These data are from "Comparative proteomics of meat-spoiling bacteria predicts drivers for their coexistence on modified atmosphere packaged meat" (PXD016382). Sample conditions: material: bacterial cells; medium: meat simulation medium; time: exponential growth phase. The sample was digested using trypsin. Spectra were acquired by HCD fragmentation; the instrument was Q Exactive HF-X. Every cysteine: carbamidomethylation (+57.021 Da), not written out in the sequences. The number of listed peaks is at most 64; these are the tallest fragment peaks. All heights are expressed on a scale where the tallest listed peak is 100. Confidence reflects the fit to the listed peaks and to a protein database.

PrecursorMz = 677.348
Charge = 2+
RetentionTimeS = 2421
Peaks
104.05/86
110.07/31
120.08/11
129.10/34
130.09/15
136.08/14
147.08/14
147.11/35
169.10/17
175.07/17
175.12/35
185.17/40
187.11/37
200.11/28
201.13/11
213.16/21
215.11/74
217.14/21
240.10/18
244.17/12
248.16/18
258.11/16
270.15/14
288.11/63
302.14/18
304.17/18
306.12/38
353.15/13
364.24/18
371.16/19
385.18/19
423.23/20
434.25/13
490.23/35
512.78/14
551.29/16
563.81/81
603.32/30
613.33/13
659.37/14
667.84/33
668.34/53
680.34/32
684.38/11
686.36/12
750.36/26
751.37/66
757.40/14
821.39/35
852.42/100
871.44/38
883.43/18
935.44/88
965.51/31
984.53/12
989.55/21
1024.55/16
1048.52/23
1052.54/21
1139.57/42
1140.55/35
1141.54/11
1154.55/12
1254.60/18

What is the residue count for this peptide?
12 residues long.

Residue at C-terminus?
It is lysine (K).

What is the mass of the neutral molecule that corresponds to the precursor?
The calculation (m/z − 1.00728) × 2 returns 1352.681 Da.

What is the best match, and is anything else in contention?
VDSSLTAEQFEK (90%)

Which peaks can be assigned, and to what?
{"y(1)": 147.11, "y(3)": 423.23, "y(4)": 551.29, "y(5)": 680.34, "y(6)": 751.37, "y(7)": 852.42, "y(8)": 965.51, "y(9)": 1052.54, "y(10)": 1139.57, "y(11)": 1254.60, "b(2)": 215.11, "b(3)": 302.14, "y(1)-H2O": 129.10, "y(1)-NH3": 130.09, "b(4)-H2O": 371.16, "a(2)": 187.11, "prec-H2O^2+": 668.34, "Imm-F": 120.08}

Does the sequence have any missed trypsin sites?
No site was missed.

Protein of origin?
Class A sortase (CNY62_08550, A0A1D2LW14, Brochothrix thermosphacta), residues 45 to 56; the same sequence is also encoded elsewhere (other genes: 1).